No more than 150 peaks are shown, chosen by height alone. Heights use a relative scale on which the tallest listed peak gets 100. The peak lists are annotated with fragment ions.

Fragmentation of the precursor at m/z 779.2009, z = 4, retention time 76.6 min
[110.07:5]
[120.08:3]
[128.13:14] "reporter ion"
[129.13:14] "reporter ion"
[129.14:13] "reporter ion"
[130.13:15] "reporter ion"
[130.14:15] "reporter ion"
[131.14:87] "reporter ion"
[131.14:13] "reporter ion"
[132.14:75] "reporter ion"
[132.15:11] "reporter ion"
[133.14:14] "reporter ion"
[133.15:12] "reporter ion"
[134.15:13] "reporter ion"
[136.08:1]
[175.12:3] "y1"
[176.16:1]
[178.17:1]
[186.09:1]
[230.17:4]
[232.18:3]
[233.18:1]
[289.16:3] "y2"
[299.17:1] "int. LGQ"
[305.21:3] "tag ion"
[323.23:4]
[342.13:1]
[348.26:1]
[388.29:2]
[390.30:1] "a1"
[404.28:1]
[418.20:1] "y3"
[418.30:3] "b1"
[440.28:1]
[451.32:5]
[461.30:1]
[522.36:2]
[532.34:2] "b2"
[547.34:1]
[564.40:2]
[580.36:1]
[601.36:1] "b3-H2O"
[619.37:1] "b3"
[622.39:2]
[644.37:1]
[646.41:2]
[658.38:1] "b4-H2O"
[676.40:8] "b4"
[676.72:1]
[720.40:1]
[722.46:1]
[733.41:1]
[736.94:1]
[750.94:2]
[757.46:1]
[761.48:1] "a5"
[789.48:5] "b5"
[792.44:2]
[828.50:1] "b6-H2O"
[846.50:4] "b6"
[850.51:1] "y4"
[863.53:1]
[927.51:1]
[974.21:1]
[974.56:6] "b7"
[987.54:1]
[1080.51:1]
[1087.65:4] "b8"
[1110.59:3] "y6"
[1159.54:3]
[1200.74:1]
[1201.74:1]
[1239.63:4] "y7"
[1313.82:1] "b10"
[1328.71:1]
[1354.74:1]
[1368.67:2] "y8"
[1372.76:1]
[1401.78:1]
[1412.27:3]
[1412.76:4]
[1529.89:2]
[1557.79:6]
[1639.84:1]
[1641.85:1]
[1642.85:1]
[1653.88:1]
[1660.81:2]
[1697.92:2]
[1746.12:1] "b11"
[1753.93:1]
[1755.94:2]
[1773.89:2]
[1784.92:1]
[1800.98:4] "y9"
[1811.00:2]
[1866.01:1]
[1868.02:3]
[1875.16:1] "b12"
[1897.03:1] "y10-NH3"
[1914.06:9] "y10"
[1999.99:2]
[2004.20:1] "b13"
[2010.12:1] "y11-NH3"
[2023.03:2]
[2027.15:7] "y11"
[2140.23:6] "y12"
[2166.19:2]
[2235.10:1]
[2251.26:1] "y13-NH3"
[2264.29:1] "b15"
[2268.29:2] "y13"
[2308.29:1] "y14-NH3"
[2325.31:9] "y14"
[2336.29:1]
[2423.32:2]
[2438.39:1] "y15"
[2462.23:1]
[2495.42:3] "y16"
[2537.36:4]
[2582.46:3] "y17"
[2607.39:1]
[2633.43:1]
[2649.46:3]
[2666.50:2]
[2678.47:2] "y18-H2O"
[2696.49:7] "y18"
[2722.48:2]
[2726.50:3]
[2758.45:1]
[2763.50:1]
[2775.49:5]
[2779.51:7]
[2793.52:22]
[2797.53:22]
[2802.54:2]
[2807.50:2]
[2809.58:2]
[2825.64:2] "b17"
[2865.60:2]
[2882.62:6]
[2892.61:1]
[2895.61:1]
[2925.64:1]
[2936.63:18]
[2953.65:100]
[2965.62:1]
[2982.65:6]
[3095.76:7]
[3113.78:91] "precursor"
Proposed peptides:
* [+304.2071]-LNSGLGQLILK[+304.2071]EEMEK[+304.2071]ENR | 99%
Mods: a TMTpro tag on the N-terminus, a TMTpro tag on K11 and a TMTpro tag on K16
Elemental formula: C117[13C]21H236N30[15N]6O41S
Mass error: +0.3 ppm
Share of listed intensity explained: 61%
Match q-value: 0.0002
Stretches of unproven order: M14-E15

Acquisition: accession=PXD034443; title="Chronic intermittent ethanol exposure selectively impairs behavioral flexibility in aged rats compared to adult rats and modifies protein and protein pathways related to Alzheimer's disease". Material from Rattus norvegicus was analysed. Recorded for this sample: material: hippocampus; time: aged (70 weeks old at start); tmt mix: ethanol gavage and water gavage rats; fraction: 12. The protease used was trypsin. The spectra were recorded on Q Exactive HF.